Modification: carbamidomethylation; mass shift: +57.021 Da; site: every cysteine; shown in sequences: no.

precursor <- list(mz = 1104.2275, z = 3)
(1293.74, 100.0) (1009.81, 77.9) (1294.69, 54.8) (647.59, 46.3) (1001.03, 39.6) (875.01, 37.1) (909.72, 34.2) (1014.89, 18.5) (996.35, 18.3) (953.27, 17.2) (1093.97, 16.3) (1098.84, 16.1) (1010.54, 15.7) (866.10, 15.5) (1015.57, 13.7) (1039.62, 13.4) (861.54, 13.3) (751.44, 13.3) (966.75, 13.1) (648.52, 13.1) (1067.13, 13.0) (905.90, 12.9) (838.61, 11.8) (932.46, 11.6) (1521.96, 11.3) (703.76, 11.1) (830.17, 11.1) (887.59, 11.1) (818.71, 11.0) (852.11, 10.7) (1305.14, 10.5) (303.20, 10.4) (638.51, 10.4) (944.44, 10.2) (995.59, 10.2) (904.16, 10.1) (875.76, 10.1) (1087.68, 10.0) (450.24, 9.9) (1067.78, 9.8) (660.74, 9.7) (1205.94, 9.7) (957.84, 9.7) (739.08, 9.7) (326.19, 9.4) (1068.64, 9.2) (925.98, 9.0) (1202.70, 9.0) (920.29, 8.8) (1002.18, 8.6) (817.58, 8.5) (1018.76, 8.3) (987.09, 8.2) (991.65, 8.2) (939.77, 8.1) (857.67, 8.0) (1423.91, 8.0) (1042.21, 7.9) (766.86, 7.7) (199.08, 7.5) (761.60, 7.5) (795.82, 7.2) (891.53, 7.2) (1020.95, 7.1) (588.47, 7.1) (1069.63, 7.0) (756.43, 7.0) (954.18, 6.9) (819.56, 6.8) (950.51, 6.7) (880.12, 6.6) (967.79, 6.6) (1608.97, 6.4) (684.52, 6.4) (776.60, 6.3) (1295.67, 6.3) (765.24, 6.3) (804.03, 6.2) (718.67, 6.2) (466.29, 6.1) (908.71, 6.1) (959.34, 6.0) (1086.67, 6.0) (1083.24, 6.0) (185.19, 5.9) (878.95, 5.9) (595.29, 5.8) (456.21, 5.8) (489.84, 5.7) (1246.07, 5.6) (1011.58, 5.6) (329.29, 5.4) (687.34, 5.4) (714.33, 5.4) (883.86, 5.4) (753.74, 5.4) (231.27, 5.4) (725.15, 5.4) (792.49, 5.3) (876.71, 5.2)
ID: LGVPVEGPHEADKFLLDSLPETGASYGIDGAR
P(correct): 99%
Modifications: none; Calculated mass: 3309.6517 Da; Intensity explained: 42%; Observed mass: 3309.661 Da; Order not shown by the fragments: L1-V3, P4-V5, P8-E10, D12-K13, D17-S18, P20-E21, G23-A24, G27-D29, G30-R32
Annotation:
- 303.20: y3
- 588.47: y6
- 751.44: y7
- 838.61: y8
- 966.75: y10
- 1067.78: y11
- 1293.74: y13
- 647.59: y13^2+
- 1608.97: y16
- 861.54: y17^2+
- 991.65: y19^2+
- 887.59: y25^3+
- 1014.89: y29^3+
- 466.29: b5
- 595.29: b6
- 1015.57: b10
- 1086.67: b11
- 739.08: b14^2+
- 852.11: b16^2+
- 953.27: b18^2+
- 1009.81: b19^2+
- 891.53: y9-H2O
- 909.72: b17^2+ or y9
- 967.79: y10 isotope
- 1294.69: y13 isotope

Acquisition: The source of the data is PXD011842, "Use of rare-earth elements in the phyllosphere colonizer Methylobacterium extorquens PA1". Source species: Methylorubrum extorquens PA1. The study examines how rare-earth elements such as La3+ regulate methanol dehydrogenases and other proteins in the phyllosphere bacterium Methylobacterium extorquens PA1. Proteomes of bacteria recovered from Arabidopsis thaliana leaves (in planta) were compared with those of bacteria grown on plates, and La3+-regulated proteins were identified in defined media. Experimental condition: strain: PA1; material: bacterial cells. Digestion of the proteins employed trypsin. How were the spectra acquired? On Orbitrap Fusion, using HCD. Fragments were measured at unit resolution, so match them within 0.5 m/z.